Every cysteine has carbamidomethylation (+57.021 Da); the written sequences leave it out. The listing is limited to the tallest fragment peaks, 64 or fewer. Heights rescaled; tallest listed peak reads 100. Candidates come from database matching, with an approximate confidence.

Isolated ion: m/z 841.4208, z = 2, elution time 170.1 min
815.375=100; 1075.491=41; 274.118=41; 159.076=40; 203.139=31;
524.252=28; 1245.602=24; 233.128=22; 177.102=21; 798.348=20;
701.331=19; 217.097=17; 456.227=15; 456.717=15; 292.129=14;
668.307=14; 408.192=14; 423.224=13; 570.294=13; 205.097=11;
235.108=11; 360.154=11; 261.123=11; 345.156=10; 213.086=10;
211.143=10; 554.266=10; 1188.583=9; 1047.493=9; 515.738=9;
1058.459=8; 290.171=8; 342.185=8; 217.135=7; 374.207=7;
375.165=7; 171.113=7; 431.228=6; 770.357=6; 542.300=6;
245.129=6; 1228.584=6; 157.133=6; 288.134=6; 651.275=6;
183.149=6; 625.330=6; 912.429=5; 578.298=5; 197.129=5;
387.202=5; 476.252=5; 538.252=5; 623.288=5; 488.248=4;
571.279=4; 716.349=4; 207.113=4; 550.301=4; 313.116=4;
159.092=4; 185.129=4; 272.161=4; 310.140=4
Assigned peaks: 203.139 is y2 | 290.171 is y3 | 245.129 is b2 | 360.154 is b3 | 570.294 is b5 | 701.331 is b6 | 815.375 is b7 | 912.429 is b8 | 1075.491 is b9 | 1188.583 is b10 | 1245.602 is b11 | 185.129 is y2-18 | 272.161 is y3-18 | 476.252 is y5-18 | 798.348 is b7-17 | 1058.459 is b9-17 | 1228.584 is b11-17 | 217.135 is a2 | 542.300 is a5 | 1047.493 is a9 | 274.118 is int GFS-18 | 292.129 is int GFS | 310.140 is int PDP | 342.185 is int PLM | 374.207 is int PYL | 375.165 is int NPY | 423.224 is int PDPL | 431.228 is int PYLG | 456.227 is int PLMN | 488.248 is int NPYL | 554.266 is int PDPLM | 578.298 is int PYLGF | 668.307 is int PDPLMN | 716.349 is int PLMNPY
Putative peptide: FPDPLMNPYLGFSAL (prob. 95%)
Modified residues: none; Calculated mass: 1680.8222 Da; Precursor error: +2.9 ppm; Share of listed intensity explained: 61%; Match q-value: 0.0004; Protein: Glutamine synthetase (glnA, Q1LLN5); Species: Cupriavidus metallidurans; Observed mass: 1680.827 Da; Termini: one end was not made by the enzyme; Residues the ladder does not order: F1-P2, P4-L5, A14-L15

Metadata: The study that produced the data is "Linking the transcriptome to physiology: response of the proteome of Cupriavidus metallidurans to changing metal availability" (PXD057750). organism=Cupriavidus metallidurans CH34. Experimental condition: medium: Tris-buffered mineral salt medium with sodium gluconate. The protein sample was treated with trypsin for digestion. MS2 spectra: HCD, acquired on Orbitrap Exploris 480.